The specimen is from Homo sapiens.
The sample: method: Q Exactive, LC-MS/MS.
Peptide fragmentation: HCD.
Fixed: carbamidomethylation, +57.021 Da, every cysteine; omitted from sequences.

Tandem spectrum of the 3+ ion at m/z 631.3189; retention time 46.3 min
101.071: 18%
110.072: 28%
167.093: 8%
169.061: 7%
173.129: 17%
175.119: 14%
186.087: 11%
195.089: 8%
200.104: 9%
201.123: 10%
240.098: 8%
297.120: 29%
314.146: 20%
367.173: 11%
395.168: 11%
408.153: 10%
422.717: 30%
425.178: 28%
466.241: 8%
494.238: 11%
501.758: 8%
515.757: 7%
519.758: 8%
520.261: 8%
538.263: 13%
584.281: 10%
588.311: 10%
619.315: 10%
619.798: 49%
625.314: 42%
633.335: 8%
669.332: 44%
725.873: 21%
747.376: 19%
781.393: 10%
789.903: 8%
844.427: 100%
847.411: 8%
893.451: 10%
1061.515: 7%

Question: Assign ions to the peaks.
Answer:
- 175.12: y1
- 619.32: y6
- 747.38: y8
- 844.43: y9
- 422.72: y9(2+)
- 519.76: y11(2+)
- 584.28: y12(2+)
- 619.80: y13(2+)
- 669.33: y14(2+)
- 725.87: y15(2+)
- 789.90: y16(2+)
- 186.09: b2
- 314.15: b3
- 781.39: y16-NH3(2+)
- 169.06: b2-NH3
- 297.12: b3-NH3
- 425.18: b4-NH3
- 538.26: b5-NH3
- 893.45: b9-H2O
- 515.76: b10-H2O(2+)
- 101.07: a1
- 625.31: prec-H2O(3+)
- 167.09: int. GH-CO
- 195.09: int. GH
- 200.10: int. QA
- 395.17: int. AEGH
- 110.07: immonium H
- 520.26: y11(2+) isotope

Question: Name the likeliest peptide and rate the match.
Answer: QGQQLVAEGHPGASQASAR - 99%

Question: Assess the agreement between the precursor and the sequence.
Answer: Theoretical m/z 631.3172; mass error +2.8 ppm.

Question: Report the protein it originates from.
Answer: Spectrin beta chain, non-erythrocytic 2 (SPTBN2, O15020), residues 703 to 721.

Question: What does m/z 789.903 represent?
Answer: The m/z 789.903 peak is y16(2+), meaning the last 16 residues (QLVAEGHPGASQASAR), charge 2+.